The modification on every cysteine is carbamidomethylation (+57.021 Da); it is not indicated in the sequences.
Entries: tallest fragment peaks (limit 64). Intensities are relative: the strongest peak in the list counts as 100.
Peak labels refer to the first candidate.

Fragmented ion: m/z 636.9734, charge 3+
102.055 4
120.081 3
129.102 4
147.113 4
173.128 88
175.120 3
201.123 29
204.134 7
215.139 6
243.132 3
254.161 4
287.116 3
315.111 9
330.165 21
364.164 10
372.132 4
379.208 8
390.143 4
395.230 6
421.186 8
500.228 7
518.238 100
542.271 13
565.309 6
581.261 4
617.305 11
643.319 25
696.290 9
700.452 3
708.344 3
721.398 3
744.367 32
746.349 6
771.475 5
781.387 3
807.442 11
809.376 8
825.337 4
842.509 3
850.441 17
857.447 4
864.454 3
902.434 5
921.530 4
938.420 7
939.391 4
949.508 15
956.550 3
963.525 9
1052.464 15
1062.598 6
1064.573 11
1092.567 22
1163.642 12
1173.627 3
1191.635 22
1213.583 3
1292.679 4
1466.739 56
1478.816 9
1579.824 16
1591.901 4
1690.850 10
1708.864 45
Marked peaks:
| m/z | ion |
|---|---|
| 102.055 | imm(E) |
| 120.081 | imm(F) |
| 175.120 | y1 |
| 379.208 | y3 |
| 542.271 | y4 |
| 581.261 | b5 |
| 643.319 | y5 |
| 696.290 | b6 |
| 744.367 | y6 |
| 781.387 | a7 |
| 809.376 | b7 |
| 857.447 | y7 |
| 938.420 | b8 |
| 1052.464 | b9 |
Candidate: INSHEDLENLTTYGFR
ID confidence: 0.99
Modified residues: none
Precursor mass error: -1.6 ppm
Explained intensity: 17%
Bonds covered: 10 of 15
Neutral mass: 1907.898 Da

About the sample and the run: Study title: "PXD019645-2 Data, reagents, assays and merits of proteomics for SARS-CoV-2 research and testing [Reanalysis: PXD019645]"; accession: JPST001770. Proteolytic enzyme: trypsin. Tandem mass spectra were obtained on Orbitrap Fusion Lumos.